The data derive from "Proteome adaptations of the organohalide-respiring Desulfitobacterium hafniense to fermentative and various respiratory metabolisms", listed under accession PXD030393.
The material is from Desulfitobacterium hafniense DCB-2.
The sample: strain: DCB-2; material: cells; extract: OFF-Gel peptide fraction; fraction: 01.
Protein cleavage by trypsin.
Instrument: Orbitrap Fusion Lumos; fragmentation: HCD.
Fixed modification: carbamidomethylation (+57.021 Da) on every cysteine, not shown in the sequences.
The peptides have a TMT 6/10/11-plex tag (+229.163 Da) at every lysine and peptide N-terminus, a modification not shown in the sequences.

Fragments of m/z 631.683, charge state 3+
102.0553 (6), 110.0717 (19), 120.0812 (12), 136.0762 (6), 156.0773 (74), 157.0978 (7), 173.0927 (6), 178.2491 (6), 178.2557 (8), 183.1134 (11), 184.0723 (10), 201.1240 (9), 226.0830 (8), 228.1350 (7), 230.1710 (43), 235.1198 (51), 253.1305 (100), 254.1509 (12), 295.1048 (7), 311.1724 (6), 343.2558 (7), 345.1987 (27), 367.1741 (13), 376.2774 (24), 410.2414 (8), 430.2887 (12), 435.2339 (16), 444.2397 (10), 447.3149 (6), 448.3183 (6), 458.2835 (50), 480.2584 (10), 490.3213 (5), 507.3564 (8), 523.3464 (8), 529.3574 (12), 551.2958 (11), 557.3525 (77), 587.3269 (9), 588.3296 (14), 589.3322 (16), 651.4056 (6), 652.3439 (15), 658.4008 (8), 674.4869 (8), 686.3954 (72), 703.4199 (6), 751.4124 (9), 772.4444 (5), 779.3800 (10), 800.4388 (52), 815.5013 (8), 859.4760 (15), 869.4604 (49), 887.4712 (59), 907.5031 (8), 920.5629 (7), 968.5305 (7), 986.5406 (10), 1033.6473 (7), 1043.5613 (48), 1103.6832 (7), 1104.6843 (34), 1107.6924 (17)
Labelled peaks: 253.1305 (y2) | 557.3525 (b3) | 156.0773 (y1) | 686.3954 (b4) | 887.4712 (b6) | 800.4388 (b5) | 235.1198 (y2-H2O) | 458.2835 (b2) | 869.4604 (b6-H2O) | 1043.5613 (b8) | 230.1710 (cleaved tag) | 345.1987 (b1) | 110.0717 (imm. H) | 652.3439 (y6) | 859.4760 (a6) | 367.1741 (y3) | 529.3574 (a3) | 430.2887 (a2) | 183.1134 (int. VT-H2O) | 551.2958 (y5) | 480.2584 (y4) | 986.5406 (b7) | 201.1240 (int. VT) | 751.4124 (y7) | 658.4008 (a4) | 907.5031 (y9) | 228.1350 (int. IN) | 968.5305 (b7-H2O) | 157.0978 (int. VG) | 102.0553 (imm. E) | 173.0927 (int. TA) | 772.4444 (a5)
Call: DLVENSVGVVTAINPH
Est. probability: 0.99
Mods: only the fixed ones
Monoisotopic mass: 1892.0206 Da
Cleavages seen: 15 of 15
Protein: Aspartate ammonia-lyase (Dhaf_4355, B8FVF8)
Species: Desulfitobacterium hafniense
Measured neutral mass: 1892.027 Da
Peptide ends: one end was not made by the enzyme
Residues whose order the peaks leave open: none